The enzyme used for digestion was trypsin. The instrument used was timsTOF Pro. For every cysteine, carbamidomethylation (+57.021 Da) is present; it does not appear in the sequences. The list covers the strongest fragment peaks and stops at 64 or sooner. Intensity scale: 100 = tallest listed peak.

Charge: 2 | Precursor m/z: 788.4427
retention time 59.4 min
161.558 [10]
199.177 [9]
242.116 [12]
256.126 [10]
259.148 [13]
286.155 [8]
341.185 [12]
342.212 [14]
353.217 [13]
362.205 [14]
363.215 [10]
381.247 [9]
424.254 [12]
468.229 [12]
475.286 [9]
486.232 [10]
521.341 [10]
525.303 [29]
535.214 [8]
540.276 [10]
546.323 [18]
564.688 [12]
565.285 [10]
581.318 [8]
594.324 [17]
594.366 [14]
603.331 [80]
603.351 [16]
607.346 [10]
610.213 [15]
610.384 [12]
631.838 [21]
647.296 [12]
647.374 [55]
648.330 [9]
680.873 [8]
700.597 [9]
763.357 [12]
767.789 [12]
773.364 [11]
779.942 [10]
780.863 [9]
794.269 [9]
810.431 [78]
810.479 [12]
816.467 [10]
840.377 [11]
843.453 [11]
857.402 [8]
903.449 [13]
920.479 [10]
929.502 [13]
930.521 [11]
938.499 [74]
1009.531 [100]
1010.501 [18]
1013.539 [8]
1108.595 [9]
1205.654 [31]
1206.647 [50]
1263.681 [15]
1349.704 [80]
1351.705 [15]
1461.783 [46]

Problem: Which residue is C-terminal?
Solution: Lysine (K)

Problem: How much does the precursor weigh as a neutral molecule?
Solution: 1574.871 Da [(m/z − 1.00728) × 2].

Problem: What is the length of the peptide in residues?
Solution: 15 residues long.

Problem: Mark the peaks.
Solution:
m/z 362.205: y3 +SQK
m/z 475.286: y4 +L
m/z 546.323: y5 +A
m/z 647.374: y6 +T
m/z 810.431: y7 +Y
m/z 938.499: y8 +Q
m/z 1009.531: y9 +A
m/z 1108.595: y10 +V
m/z 1205.654: y11 +P
m/z 603.331: y11++
m/z 631.838: y12++ +G
m/z 1349.704: y13 +S
m/z 929.502: b9
m/z 920.479: y8-H2O
m/z 594.324: y11-H2O++
m/z 353.217: b4-H2O
m/z 1013.539: b10-NH3
m/z 199.177: a2
m/z 242.116: internal-SGP

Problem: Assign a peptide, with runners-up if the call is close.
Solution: {"LLSGPVAQYTALSQK": 0.99}

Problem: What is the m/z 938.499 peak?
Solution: At m/z 938.499: y8, corresponding to the last 8 residues (QYTALSQK), charge 1+.

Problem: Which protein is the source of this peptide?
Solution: Adenylyl cyclase-associated protein (LOC113062120, A0A6P6LSP4, Carassius auratus), residues 47 to 61 (not unique: other genes encoding it, 8).